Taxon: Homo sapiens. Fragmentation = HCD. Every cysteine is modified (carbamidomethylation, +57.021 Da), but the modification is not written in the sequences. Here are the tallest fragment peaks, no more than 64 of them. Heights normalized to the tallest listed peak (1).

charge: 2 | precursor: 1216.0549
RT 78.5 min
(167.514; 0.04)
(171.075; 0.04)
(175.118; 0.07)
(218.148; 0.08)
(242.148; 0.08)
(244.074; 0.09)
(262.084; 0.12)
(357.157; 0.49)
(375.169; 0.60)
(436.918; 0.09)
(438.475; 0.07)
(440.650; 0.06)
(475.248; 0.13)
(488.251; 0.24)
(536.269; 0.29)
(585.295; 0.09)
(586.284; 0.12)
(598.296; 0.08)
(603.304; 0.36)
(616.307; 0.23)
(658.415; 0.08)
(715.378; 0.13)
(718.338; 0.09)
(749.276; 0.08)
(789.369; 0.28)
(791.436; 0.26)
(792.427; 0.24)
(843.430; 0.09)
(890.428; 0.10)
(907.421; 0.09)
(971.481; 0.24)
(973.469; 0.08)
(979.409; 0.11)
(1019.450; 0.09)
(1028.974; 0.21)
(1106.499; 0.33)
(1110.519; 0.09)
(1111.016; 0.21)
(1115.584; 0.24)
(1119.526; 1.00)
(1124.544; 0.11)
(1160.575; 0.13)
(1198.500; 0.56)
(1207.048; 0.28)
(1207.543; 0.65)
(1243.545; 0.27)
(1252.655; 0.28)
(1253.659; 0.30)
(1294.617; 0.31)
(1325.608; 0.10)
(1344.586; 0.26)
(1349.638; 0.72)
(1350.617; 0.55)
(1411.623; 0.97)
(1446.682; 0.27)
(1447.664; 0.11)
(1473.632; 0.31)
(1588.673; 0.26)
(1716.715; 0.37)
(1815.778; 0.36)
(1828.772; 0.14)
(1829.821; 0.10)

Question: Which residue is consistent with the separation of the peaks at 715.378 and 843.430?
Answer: A difference of 128.052 is observed; it matches glutamine (Q), residue mass 128.059.

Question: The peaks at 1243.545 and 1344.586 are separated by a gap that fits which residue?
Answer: Between the peaks lies a gap of 101.041, matching threonine (T), for which the residue mass is 101.048.

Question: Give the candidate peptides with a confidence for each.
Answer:
1) CTILQVQDETHSETADQQEAK: 99%

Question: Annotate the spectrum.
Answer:
| m/z | ion |
|---|---|
| 218.15 | y2 |
| 242.15 | internal LQ |
| 244.07 | b2-H2O |
| 262.08 | b2 |
| 357.16 | b3-H2O |
| 375.17 | b3 |
| 475.25 | y4 |
| 488.25 | b4 |
| 585.30 | y5-H2O |
| 586.28 | y5-NH3 |
| 598.30 | b5-H2O |
| 603.30 | y5 |
| 616.31 | b5 |
| 715.38 | b6 |
| 718.34 | y6 |
| 789.37 | y7 |
| 843.43 | b7 |
| 890.43 | y8 |
| 1019.45 | y9 |
| 1028.97 | y18++ |
| 1106.50 | y10 |
| 1207.05 | precursor-H2O++ |
| 1207.54 | precursor-NH3++ |
| 1243.55 | y11 |
| 1325.61 | b11 |
| 1344.59 | y12 |
| 1473.63 | y13 |
| 1588.67 | y14 |
| 1716.72 | y15 |
| 1815.78 | y16 |
| 1828.77 | b16 |

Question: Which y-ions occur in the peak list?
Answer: y2, y4, y5, y6, y7, y8, y9, y10, y11, y12, y13, y14, y15, y16 and y18.

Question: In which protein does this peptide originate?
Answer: Death-inducer obliterator 1 (DIDO1, Q9BTC0), residues 319 to 339.

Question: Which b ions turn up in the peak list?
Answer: b2, b3, b4, b5, b6, b7, b11 and b16.

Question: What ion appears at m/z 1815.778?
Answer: At m/z 1815.778 the ion is y16, which denotes the last 16 residues (VQDETHSETADQQEAK), charge 1+.